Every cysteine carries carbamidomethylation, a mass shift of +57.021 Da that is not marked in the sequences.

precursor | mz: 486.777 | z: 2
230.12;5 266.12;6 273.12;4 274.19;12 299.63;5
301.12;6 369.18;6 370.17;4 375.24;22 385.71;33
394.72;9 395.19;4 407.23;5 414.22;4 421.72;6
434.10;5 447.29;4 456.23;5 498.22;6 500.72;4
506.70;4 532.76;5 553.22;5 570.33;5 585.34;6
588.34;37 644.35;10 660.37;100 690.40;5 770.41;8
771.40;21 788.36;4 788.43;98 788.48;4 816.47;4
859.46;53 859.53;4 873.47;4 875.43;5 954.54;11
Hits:
#1 LAQGDLTVR [0.99]
Modifications: none
Elemental formula: C41H73N13O14
Calculated mass: 971.5400 Da
Explained intensity: 68%
Source protein: Methyl-accepting chemotaxis protein (CCNA_01727, A0A0H3C7A0)
Location: 167-175
Protein's organism: Caulobacter vibrioides
Order taken from the database: G4-L6, V8-R9
Ion assignments: y6 at 660.37; y7 at 788.43; y8 at 859.46; y7-H2O 2+ at 385.71; y3 at 375.24; y7-NH3 at 771.40; y2 at 274.19; y7 2+ at 394.72; y7-H2O at 770.41; y8-NH3 2+ at 421.72; y5-H2O at 585.34; int(QGD) at 301.12

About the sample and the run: organism=Caulobacter vibrioides NA1000. Experimental condition: strain: NA1000; medium: PYE. Proteolysis: trypsin. Note that the instrument was timsTOF Pro.